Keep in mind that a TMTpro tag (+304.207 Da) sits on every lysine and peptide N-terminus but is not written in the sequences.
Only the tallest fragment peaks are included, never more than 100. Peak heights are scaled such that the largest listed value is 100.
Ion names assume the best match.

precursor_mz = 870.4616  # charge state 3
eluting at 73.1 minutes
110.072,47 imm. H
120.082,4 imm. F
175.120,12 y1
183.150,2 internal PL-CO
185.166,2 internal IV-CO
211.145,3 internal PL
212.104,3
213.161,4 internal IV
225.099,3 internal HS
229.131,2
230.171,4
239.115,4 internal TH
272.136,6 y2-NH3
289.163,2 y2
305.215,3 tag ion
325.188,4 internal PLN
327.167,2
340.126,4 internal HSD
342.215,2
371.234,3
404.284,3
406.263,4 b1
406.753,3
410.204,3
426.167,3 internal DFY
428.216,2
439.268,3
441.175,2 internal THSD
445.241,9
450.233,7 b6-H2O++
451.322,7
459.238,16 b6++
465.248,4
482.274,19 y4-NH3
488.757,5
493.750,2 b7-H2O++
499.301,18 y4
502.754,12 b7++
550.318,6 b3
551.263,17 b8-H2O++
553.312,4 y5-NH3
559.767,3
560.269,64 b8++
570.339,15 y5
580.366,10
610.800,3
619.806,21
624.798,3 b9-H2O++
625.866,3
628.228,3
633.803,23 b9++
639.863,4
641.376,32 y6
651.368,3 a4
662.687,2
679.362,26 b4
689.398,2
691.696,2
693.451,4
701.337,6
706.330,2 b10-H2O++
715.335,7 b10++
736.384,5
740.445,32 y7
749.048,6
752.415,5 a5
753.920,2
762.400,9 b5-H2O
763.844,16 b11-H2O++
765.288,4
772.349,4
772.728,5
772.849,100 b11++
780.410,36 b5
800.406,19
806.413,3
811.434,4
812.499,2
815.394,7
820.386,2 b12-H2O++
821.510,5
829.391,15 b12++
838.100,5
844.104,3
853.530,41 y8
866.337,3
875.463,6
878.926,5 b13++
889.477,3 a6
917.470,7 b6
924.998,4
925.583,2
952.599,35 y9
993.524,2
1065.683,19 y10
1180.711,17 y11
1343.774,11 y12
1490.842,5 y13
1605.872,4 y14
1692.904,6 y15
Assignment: TGSETHSDFYDIVLVAAPLNR
Est. probability: 99%
Lower-ranked matches: none in contention
Modified residues: only the fixed ones
Formula: C110[13C]7H182N28[15N]2O37
Share of listed intensity explained: 78%
Bonds covered: 18 of 20
Protein: Prenylcysteine oxidase 1 (Pcyox1, Q9CQF9)
Protein positions: 299-319
Organism: Mus musculus
Neutral mass: 2608.363 Da
Residues whose order the peaks leave open: G2-S3, P18-L19

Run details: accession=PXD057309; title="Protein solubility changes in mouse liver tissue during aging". Source species: Mus musculus. Sample conditions: run type: fraction series; material: liver; fraction: 48. Digestion enzyme: trypsin. Peptides were fragmented with HCD and the spectra were recorded on Orbitrap Exploris 480.